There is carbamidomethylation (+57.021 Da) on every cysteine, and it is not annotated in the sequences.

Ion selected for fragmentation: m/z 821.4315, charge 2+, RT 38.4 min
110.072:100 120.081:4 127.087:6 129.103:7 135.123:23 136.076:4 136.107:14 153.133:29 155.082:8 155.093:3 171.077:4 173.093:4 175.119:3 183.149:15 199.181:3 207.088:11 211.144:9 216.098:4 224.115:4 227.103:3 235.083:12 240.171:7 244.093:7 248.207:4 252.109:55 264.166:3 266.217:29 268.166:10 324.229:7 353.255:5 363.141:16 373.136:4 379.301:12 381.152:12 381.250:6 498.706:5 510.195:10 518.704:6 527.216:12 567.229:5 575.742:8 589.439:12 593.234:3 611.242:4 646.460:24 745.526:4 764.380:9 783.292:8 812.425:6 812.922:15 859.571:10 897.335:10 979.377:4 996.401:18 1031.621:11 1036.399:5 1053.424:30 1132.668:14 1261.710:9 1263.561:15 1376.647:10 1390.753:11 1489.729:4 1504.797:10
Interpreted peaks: 153.133 (y1) | 266.217 (y2) | 379.301 (y3) | 589.439 (y5) | 646.460 (y6) | 745.526 (y7) | 859.571 (y8) | 1031.621 (y10) | 1132.668 (y11) | 1261.710 (y12) | 1390.753 (y13) | 1504.797 (y14) | 252.109 (b2) | 381.152 (b3) | 510.195 (b4) | 611.242 (b5) | 783.292 (b7) | 897.335 (b8) | 996.401 (b9) | 498.706 (b9++) | 1053.424 (b10) | 527.216 (b10++) | 575.742 (b11++) | 1263.561 (b12) | 1376.647 (b13) | 1489.729 (b14) | 135.123 (y1-H2O) | 136.107 (y1-NH3) | 248.207 (y2-H2O) | 235.083 (b2-NH3) | 363.141 (b3-H2O) | 593.234 (b5-H2O) | 979.377 (b9-NH3) | 1036.399 (b10-NH3) | 518.704 (b10-NH3++) | 567.229 (b11-NH3++) | 224.115 (a2) | 812.425 (prec-H2O++) | 812.922 (prec-NH3++) | 127.087 (int(GP-CO)) | 155.082 (int(GP)) | 183.149 (int(PL-CO)) | 211.144 (int(PL)) | 216.098 (int(NE-CO)) | 244.093 (int(NE)) | 268.166 (int(GPL)) | 324.229 (int(PLI)) | 373.136 (int(NEE)) | 381.250 (int(GPLI)) | 110.072 (imm(H))
Proposed sequence: HNEETGDNVGPLIIK[+6.0201] (prob. 99%)
Molecular formula: C64[13C]6H114N20O25
Precursor mass error: +1.2 ppm
Intensity explained: 90%
Backbone bonds with an ion: 13 of 14
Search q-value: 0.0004
Protein match: CDGSH iron-sulfur domain-containing protein 1 (Cisd1, Q91WS0)
Protein positions: 90-104
Species: Mus musculus
Precursor neutral mass: 1640.848 Da
Order not shown by the fragments: G6-D7

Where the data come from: The sample material stems from Mus musculus. Recorded for this sample: treatment: pulsed SILAC heavy lysine diet. Proteolytic enzyme: trypsin. These are HCD spectra.